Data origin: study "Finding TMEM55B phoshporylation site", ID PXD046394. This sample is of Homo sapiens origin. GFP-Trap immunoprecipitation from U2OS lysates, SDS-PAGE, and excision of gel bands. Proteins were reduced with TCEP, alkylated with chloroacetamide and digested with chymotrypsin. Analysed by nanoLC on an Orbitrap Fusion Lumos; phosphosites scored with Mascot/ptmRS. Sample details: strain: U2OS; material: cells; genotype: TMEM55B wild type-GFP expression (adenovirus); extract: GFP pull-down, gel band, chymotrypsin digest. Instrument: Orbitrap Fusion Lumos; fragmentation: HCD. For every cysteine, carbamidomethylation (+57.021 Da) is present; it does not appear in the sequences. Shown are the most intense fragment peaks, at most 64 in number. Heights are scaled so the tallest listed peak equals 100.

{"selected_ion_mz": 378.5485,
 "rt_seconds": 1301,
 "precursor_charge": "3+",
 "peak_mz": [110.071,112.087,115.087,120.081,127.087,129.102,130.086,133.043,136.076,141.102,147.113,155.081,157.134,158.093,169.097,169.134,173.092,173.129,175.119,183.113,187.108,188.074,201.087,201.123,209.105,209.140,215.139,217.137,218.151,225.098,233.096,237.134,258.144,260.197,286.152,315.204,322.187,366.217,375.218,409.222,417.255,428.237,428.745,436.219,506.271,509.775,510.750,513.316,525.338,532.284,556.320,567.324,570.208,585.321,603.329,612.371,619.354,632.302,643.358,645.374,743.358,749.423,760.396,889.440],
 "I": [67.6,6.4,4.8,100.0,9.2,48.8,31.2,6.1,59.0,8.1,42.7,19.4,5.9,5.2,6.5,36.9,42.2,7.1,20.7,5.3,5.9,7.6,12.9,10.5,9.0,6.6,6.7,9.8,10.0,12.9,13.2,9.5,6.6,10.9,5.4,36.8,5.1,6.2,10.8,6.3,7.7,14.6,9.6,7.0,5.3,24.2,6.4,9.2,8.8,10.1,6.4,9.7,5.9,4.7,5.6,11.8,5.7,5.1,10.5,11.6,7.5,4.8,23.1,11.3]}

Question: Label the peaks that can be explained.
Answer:
imm. H 110.071
y1-H2O 129.102
y1 147.113
a2 173.092
y3 315.204
y1-NH3 130.086
b2 201.087
y6 612.371
y7^2 375.218
y2-NH3 201.123
y2 218.151
y5 525.338
LAHS internal 409.222
y7-H2O^2 366.217
LAH internal 322.187
y7 749.423

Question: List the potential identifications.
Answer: AELAHSPLPAK
Match probability: 0.99
Next best: n/a
Further peaks fit a co-eluting peptide: LMEDLDRNK [z=3] - y3 417.255, y4 532.284, y6 760.396, y7 889.440